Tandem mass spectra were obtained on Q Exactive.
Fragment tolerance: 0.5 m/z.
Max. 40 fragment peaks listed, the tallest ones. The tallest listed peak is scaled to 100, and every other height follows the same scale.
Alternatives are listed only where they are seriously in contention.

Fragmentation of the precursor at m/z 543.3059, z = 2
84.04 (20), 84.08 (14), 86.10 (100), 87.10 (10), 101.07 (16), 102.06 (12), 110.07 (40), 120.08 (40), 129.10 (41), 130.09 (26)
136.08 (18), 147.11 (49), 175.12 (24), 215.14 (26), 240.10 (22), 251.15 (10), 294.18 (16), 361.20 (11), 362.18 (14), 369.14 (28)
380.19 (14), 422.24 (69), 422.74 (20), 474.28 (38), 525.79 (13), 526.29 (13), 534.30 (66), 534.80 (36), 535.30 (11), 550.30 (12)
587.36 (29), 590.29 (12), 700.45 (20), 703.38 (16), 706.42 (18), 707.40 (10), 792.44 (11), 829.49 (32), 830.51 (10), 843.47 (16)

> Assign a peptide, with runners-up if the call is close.
KLHRWAM[Oxidation]K - 99%

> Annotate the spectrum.
86.10 Imm-L/I | 534.30 p-H2O^2+ | 147.11 y1 | 129.10 y1-H2O | 110.07 Imm-H | 422.74 y6^2+ | 101.07 a1 | 703.38 b5-H2O | 294.18 y2 | 362.18 b3-NH3 | 792.44 b6 | 361.20 b3-H2O

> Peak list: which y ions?
y1, y2 and y6.

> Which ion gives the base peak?
You are looking at Imm-L/I at m/z 86.10, which corresponds to the immonium ion of leucine or isoleucine.

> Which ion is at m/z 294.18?
For m/z 294.18, the assignment is y2: the last 2 residues (MK), charge 1+.